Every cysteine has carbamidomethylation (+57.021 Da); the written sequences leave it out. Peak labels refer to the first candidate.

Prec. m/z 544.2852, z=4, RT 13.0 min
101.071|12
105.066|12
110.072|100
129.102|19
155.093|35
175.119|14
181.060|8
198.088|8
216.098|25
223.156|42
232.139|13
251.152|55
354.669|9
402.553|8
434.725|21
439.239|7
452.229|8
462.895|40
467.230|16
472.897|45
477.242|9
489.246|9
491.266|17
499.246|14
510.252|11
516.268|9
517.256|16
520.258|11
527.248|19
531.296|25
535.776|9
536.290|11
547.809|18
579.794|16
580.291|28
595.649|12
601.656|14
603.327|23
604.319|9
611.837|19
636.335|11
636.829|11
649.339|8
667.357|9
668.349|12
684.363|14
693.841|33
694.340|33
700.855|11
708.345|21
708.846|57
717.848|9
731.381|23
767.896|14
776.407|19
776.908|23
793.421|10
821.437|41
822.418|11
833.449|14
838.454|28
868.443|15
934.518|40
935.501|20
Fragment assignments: imm Q at 101.071, imm H at 110.072, y1 at 175.119, y2 at 232.139, y7(2+) at 434.725, y4 at 489.246, y8(2+) at 491.266, y9(2+) at 547.809, y10-NH3(2+) at 603.327, y10(2+) at 611.837, y11-NH3(2+) at 667.357, y6 at 731.381, y14-NH3(2+) at 767.896, y14(2+) at 776.407, y14(2+) iso1 at 776.908, y7 at 868.443
Leading candidate: SQ(+0.98)RHLGGSQQLLHNKQEGR - 45% or SQRHLGGSQ(+0.98)QLLHNKQEGR - 25% or SQR(+0.98)HLGGSQQLLHNKQEGR - 15% or something unlisted - 15%
Protein match: Semenogelin-1 (SEMG1, P04279)

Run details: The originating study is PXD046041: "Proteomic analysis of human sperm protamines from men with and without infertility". The sample material stems from Homo sapiens. The sample: material: sperm; extract: acid-extracted protamines, gel bands of protamine 1 and 2. Protein digestion was performed with trypsin. Tandem mass spectra were obtained on Orbitrap Fusion Lumos.